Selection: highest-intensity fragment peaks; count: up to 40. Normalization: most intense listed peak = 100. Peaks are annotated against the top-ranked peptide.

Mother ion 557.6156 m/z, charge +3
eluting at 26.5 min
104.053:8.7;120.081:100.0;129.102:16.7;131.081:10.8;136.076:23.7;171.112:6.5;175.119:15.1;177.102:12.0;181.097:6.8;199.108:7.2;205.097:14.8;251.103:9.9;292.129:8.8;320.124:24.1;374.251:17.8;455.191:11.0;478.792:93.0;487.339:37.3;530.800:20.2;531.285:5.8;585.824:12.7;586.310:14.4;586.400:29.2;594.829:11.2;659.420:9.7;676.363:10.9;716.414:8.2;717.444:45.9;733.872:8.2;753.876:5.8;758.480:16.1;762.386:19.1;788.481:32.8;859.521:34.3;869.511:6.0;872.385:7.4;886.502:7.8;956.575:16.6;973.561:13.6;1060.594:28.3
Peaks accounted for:
m/z 175.119: y1 +R
m/z 374.251: y3 +AK
m/z 487.339: y4 +L
m/z 586.400: y5 +V
m/z 717.444: y6 +M
m/z 788.481: y7 +A
m/z 859.521: y8 +A
m/z 973.561: y9 +N
m/z 1060.594: y10 +S
m/z 530.800: y10^2
m/z 594.829: y11^2 +Q
m/z 676.363: y12^2 +Y
m/z 733.872: y13^2 +D
m/z 762.386: y14^2 +G
m/z 205.097: b2 +FG
m/z 320.124: b3 +D
m/z 585.824: y11-H2O^2
m/z 753.876: y14-NH3^2
m/z 177.102: a2
m/z 292.129: a3
m/z 104.053: immonium M
m/z 120.081: immonium F
m/z 136.076: immonium Y
Hits:
1) FGDYQSNAAMVLAKR: 99%
Formula: C73H115N21O22S; Calculated monoisotopic mass: 1669.8246 Da; Cleavages seen: 13 of 14; Protein match: Arginine--tRNA ligase (argS, B2UPU8); Residues whose order the peaks leave open: A13-K14

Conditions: Sample source (organism): Akkermansia muciniphila ATCC BAA-835. Experimental condition: strain: MucT (ATCC BAA-835); material: cells; medium: basal medium; treatment: vehicle control; time: 21 h. The peptides come from proteins digested with trypsin. For these measurements the instrument was Orbitrap Exploris 480 and fragmentation was done by HCD.